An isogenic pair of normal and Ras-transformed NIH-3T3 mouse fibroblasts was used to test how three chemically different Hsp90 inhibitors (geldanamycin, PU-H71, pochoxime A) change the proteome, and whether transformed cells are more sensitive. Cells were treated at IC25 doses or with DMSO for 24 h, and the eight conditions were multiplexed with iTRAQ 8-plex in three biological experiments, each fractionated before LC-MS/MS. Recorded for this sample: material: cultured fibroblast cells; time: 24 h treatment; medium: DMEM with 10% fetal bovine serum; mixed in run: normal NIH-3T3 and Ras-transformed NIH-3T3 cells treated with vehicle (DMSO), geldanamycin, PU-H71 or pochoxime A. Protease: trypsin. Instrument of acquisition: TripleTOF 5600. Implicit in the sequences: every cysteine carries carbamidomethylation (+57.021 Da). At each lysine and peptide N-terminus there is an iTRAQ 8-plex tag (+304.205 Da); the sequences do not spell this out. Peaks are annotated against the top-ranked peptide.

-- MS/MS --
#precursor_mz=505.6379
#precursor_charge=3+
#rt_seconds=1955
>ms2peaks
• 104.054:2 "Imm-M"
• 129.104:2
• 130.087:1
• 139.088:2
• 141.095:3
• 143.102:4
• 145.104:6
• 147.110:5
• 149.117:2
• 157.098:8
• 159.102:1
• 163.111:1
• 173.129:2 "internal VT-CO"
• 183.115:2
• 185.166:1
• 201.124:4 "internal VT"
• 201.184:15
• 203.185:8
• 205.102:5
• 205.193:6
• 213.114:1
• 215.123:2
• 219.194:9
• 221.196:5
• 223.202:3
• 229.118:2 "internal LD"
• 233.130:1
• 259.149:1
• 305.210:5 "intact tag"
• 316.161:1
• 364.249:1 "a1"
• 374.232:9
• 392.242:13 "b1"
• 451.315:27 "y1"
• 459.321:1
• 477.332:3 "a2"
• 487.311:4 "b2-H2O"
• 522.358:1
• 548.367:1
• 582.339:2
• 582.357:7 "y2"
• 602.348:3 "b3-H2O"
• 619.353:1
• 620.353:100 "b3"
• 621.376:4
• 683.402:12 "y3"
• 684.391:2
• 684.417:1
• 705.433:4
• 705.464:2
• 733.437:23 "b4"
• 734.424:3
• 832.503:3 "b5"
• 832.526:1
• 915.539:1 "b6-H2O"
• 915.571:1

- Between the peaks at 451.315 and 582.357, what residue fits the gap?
  Spacing 131.042 -> methionine (M), residue mass 131.040.

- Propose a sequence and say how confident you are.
  #1 SLDLVTMK: near certain

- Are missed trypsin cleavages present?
  It has none.

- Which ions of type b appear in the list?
  b1, b3, b4 and b5.

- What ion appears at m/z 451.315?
  The ion y1 accounts for m/z 451.315: the last residue (K), charge 1+.

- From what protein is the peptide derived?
  Septin-6 (Septin6, Q9R1T4), residues 164 to 171 (shared; other genes: 2).